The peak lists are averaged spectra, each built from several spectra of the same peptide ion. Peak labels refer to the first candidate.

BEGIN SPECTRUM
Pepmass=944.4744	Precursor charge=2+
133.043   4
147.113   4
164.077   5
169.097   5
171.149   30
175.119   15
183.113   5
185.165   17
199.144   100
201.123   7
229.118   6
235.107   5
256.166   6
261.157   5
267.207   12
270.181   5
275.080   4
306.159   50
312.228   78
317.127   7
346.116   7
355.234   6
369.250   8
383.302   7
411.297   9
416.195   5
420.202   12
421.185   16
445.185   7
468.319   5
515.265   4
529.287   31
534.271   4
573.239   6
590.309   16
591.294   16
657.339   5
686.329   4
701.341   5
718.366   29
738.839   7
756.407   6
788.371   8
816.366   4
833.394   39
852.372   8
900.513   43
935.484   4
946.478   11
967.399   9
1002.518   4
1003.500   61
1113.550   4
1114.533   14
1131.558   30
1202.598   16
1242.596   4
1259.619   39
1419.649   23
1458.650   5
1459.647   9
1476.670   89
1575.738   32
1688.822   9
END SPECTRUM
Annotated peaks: y1+ 175.12, y2+ 306.16, y3+ 420.20, y5+ 590.31, y6+ 718.37, y7+ 833.39, y8+ 946.48, y9+ 1003.50, b2+ 199.14, b3+ 312.23, b4+ 411.30, b5+ 468.32, b8+ 756.41, y6-NH3+ 701.34, y7-NH3+ 816.37, a2+ 171.15, a4+ 383.30, internal LN[+0.9840]-CO 201.12, internal LN[+0.9840] 229.12, internal IVG 270.18, internal GC[+57.0215]G 275.08, internal VGC[+57.0215] 317.13, internal GC[+57.0215]GA 346.12, internal VIVG 369.25, internal GLNM 416.20, imm(C(cam)) 133.04
Matches:
1. VVIVGC[+57.0215]GAQ[+0.9840]GLN[+0.9840]QGLNMR [65%]
2. VVIVGC[+57.0215]GAQ[+0.9840]GLNQGLN[+0.9840]MR [30%]
Too few site-determining ions to place the modification firmly.
Organism: Escherichia coli

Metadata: Origin (species): Escherichia coli. The data were collected using HCD fragmentation.